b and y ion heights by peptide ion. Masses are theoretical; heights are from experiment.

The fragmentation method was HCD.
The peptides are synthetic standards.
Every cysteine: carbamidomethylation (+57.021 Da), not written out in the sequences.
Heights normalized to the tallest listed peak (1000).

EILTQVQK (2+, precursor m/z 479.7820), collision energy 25
147.113 ... 213 y1 | 243.134 ... 310 b2 | 275.171 ... 126 y2 | 302.177 ... 88 y5^2 | 356.218 ... 32 b3
358.719 ... 343 y6^2 | 374.240 ... 221 y3 | 415.261 ... 16 y7^2 | 457.266 ... 14 b4 | 502.298 ... 368 y4
585.324 ... 24 b5 | 603.346 ... 990 y5 | 684.393 ... 19 b6 | 716.430 ... 1000 y6 | 829.514 ... 25 y7

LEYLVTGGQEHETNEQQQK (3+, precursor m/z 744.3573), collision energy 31
147.113 ... 74 y1 | 243.134 ... 1000 b2 | 275.171 ... 102 y2 | 403.230 ... 58 y3 | 406.197 ... 604 b3
519.281 ... 112 b4 | 531.289 ... 68 y4 | 571.265 ... 48 y9^2 | 618.350 ... 24 b5 | 635.787 ... 20 y10^2
660.331 ... 51 y5 | 699.816 ... 13 y11^2 | 728.327 ... 125 y12^2 | 756.837 ... 416 y13^2 | 774.374 ... 59 y6
807.361 ... 953 y14^2 | 856.895 ... 748 y15^2 | 875.422 ... 101 y7 | 913.437 ... 279 y16^2 | 914.921 ... 22 b16^2
994.969 ... 379 y17^2 | 1004.464 ... 78 y8 | 1059.490 ... 49 y18^2 | 1141.523 ... 79 y9 | 1270.566 ... 43 y10
1512.667 ... 20 y13 | 1613.715 ... 26 y14

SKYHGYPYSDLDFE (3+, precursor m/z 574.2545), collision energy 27
148.060 ... 830 y1 | 216.134 ... 38 b2 | 258.632 ... 1 b4^2 | 295.129 ... 438 y2 | 368.674 ... 18 b6^2
379.198 ... 14 b3 | 410.156 ... 13 y3 | 417.201 ... 25 b7^2 | 498.732 ... 68 b8^2 | 516.257 ... 93 b4
523.240 ... 2 y4 | 542.248 ... 72 b9^2 | 573.278 ... 26 b5 | 599.762 ... 562 b10^2 | 656.304 ... 192 b11^2
713.817 ... 1000 b12^2 | 736.341 ... 235 b6 | 787.352 ... 145 b13^2 | 833.394 ... 21 b7 | 996.457 ... 65 b8
1083.489 ... 19 b9 | 1198.516 ... 59 b10 | 1311.600 ... 5 b11 | 1426.627 ... 40 b12